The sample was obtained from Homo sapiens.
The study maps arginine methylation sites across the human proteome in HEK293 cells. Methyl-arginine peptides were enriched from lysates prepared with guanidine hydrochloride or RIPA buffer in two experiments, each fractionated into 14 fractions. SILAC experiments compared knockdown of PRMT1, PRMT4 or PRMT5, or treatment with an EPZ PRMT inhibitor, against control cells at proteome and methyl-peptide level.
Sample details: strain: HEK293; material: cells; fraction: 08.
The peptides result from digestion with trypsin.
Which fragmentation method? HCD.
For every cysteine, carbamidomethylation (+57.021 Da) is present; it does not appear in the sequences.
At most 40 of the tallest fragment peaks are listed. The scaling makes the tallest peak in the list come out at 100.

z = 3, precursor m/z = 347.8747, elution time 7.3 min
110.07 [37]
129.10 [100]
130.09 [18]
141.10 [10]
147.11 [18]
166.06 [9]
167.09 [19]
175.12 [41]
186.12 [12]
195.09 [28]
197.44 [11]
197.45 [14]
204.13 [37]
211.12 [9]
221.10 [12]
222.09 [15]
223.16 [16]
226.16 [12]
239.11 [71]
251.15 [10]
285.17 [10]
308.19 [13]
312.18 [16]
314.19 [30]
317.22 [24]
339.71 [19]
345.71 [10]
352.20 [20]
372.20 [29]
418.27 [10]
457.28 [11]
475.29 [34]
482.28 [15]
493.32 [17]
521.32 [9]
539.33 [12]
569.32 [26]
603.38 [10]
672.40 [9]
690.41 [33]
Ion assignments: 147.11 [y1], 204.13 [y2], 317.22 [y3], 418.27 [y4], 475.29 [y5], 603.38 [y6], 690.41 [y7], 345.71 [y7^2], 314.19 [y9^3], 239.11 [b2], 352.20 [b3], 129.10 [y1-H2O], 130.09 [y1-NH3], 186.12 [y2-H2O], 457.28 [y5-H2O], 672.40 [y7-H2O], 221.10 [b2-H2O], 211.12 [a2], 223.16 [HI-CO internal], 251.15 [HI internal], 110.07 [H immonium]
Suggested sequence: THISKGTLGK
Posterior probability: 99%
Alternatives: n/a
Precursor mass error: +4.2 ppm; Explained intensity: 62%; Bond coverage: 9 of 9; Observed mass: 1040.602 Da; Stretches of unproven order: none